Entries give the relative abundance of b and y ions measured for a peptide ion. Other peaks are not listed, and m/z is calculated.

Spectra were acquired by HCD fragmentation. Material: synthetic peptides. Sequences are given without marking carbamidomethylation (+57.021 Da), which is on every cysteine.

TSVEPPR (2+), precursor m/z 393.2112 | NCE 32
175.1190 24 y1
189.0870 19 b2
272.1717 9 y2
288.1554 2 b3
369.2245 100 y3
498.2671 36 y4
597.3355 39 y5
684.3675 16 y6

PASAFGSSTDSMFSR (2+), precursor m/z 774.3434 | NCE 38
169.0972 83 b2
175.1190 100 y1
256.1292 64 b3
262.1510 17 y2
327.1663 23 b4
627.2919 82 y5
843.3665 18 y7
930.3986 18 y8
1017.4306 25 y9
1074.4520 85 y10
1221.5205 41 y11
1379.5896 33 y13

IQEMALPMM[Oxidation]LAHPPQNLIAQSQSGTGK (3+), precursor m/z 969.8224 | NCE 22
204.1343 2 y2
225.1214 11 y5++
242.1499 72 b2
362.2034 2 y4
371.1925 34 b3
449.2354 2 y5
502.2330 10 b4
573.2701 30 b5
577.2940 1 y6
664.3260 3 y7
686.3542 46 b6
763.4021 16 y15++
792.3846 3 y8
831.9315 7 y16++
863.4218 9 y9
867.4501 6 y17++
923.9921 3 y18++
966.4807 6 b17++
976.5058 7 y10
997.5098 3 y19++
1023.0226 4 b18++
1061.4828 2 b9
1063.0300 1 y20++
1089.5898 2 y11
1111.5564 100 y21++
1122.5706 2 b20++
1166.0865 1 b21++
1168.0985 25 y22++
1203.6171 20 y23++
1203.6328 20 y12
1269.1373 13 y24++
1302.1426 7 b24++
1333.6586 33 y25++
1525.7969 8 y15

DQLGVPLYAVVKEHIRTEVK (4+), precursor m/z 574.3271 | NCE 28
147.1128 6 y1
244.0928 36 b2
246.1812 5 y2
357.1768 5 b3
414.1983 2 b4
513.2667 1 b5
570.3302 9 y9++
594.6806 100 y15+++
619.8644 2 y10++
627.7034 5 y16+++
646.7106 15 y17+++
669.3986 2 y11++
684.4052 10 y18+++
704.9172 4 y12++
775.4223 2 b14++
786.4489 11 y13++
842.9908 3 y14++
891.5173 32 y15++
969.5622 2 y17++

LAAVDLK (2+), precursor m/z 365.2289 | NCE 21
147.1128 9 y1
185.1284 40 b2
256.1656 6 b3
260.1969 27 y2
273.1683 2 y5++
355.2340 2 b4
375.2238 6 y3
470.2609 5 b5
474.2922 8 y4
545.3293 100 y5
616.3665 64 y6

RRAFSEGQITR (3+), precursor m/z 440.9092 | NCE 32
157.1084 14 b2++
175.1190 70 y1
192.6269 5 b3++
195.1290 1 y3++
266.1612 4 b4++
276.1666 38 y2
287.6690 4 y5++
309.6772 5 b5++
352.1903 1 y6++
374.1985 25 b6++
389.2507 44 y3
402.7092 21 b7++
466.7385 100 b8++
517.3093 18 y4
523.2805 18 b9++
573.8044 14 b10++
574.3307 81 y5
582.8096 21 y10++
703.3734 22 y6
790.4053 15 y7
804.4111 4 b7
932.4697 6 b8
937.4738 7 y8
1008.5109 5 y9

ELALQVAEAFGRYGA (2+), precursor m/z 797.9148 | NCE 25
147.0764 2 y2
243.1339 21 b2
310.1397 13 y3
314.1711 58 b3
371.1876 2 y7++
427.2551 21 b4
466.2408 10 y4
523.2623 45 y5
555.3137 23 b5
584.7909 5 y11++
641.3329 6 y12++
643.3486 12 b12++
654.3821 26 b6
670.3307 38 y6
676.8515 1 y13++
724.8802 3 b13++
725.4192 10 b7
733.3936 1 y14++
741.3679 44 y7
753.3910 3 b14++
854.4618 7 b8
870.4105 42 y8
925.4989 8 b9
941.4476 100 y9
1040.5160 62 y10
1072.5674 3 b10
1129.5887 1 b11
1168.5746 45 y11
1281.6586 12 y12
1285.6899 8 b12
1352.6957 9 y13

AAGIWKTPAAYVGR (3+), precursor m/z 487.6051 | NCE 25
143.0815 31 b2
166.1080 1 y3++
175.1190 2 y1
200.1030 16 b3
232.1404 14 y2
247.6397 10 y4++
283.1583 4 y5++
313.1870 10 b4
314.1843 1 b6++
318.6768 1 y6++
331.2088 29 y3
364.7081 1 b7++
367.2032 25 y7++
413.2345 5 b8++
417.7271 4 y8++
448.7531 3 b9++
481.7745 12 y9++
484.2716 2 b10++
494.2722 37 y4
499.2664 4 b5
565.3093 43 y5
565.8033 15 b11++
574.8142 57 y10++
615.3375 1 b12++
627.3613 3 b6
631.3562 6 y11++
636.3464 14 y6
659.8669 100 y12++
695.3855 15 y13++
728.4090 13 b7
733.3992 48 y7
825.4617 4 b8
834.4468 31 y8
896.4988 7 b9
962.5418 4 y9
967.5359 6 b10
1130.5994 1 b11
1148.6211 1 y10

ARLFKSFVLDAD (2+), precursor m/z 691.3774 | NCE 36
134.0448 27 y1
205.0819 48 y2
228.1455 20 b2
320.1089 13 y3
341.2296 10 b3
352.2161 15 b6++
425.7503 33 b7++
433.1929 8 y4
475.2845 16 b8++
488.2980 87 b4
589.3400 30 b10++
616.3929 100 b5
703.4250 32 b6
850.4934 74 b7
949.5618 64 b8
1062.6459 17 b9
1177.6729 25 b10